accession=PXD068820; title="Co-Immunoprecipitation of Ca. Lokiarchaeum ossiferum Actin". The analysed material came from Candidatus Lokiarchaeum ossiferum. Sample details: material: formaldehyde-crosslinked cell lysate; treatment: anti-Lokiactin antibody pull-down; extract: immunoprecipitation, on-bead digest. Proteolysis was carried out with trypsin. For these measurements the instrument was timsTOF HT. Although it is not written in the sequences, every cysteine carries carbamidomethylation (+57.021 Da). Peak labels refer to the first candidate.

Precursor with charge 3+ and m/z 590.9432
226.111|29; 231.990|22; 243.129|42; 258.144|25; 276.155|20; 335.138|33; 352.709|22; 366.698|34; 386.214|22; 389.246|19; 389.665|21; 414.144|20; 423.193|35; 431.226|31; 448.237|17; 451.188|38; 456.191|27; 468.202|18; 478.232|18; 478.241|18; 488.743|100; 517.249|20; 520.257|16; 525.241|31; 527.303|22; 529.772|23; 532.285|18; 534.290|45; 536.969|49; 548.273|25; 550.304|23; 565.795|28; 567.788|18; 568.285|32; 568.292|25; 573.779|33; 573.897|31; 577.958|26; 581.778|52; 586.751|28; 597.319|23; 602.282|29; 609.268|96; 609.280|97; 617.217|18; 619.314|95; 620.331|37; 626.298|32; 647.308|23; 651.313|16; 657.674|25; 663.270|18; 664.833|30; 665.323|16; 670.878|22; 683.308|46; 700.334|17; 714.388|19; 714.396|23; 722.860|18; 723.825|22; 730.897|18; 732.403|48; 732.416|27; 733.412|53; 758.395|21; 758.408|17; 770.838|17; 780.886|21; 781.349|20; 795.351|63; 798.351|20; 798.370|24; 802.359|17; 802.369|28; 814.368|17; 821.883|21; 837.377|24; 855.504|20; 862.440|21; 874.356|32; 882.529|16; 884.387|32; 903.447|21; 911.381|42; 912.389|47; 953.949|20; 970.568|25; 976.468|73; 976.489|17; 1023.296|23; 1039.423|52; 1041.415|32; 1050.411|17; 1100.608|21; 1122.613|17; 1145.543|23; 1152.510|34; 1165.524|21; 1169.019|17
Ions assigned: y2 +EK (276.155), y4 +AM (478.232), y5 +M (609.268), y6 +W (795.351), y8 +ED (1039.423), y9 +I (1152.510), y10²⁺ +V (626.298), y14²⁺ (837.377), b5 (520.257), b6 +V (619.314), b7 +I (732.403), b8²⁺ +E (431.226), b9 +D (976.468), b9²⁺ (488.743), b10²⁺ +W (581.778), b11²⁺ +M (647.308), y2-H2O (258.144), y6-NH3²⁺ (389.665), b7-H2O (714.396)
Best match: PVEHGVIEDWMAMEK, probability 99%
Modifications: none | Chemical formula: C78H119N19O24S2 | Calculated mass: 1769.8117 Da | Explained intensity: 29% | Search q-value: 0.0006 | Protein: Actin, cytoplasmic 2 (NEF87_003313, A0ABY6HUK8) | Location: 73-87 | Measured neutral mass: 1769.808 Da | Specificity: one end was not made by the enzyme | Order not fixed by the main ion series: V2-G5, A12-M13, E14-K15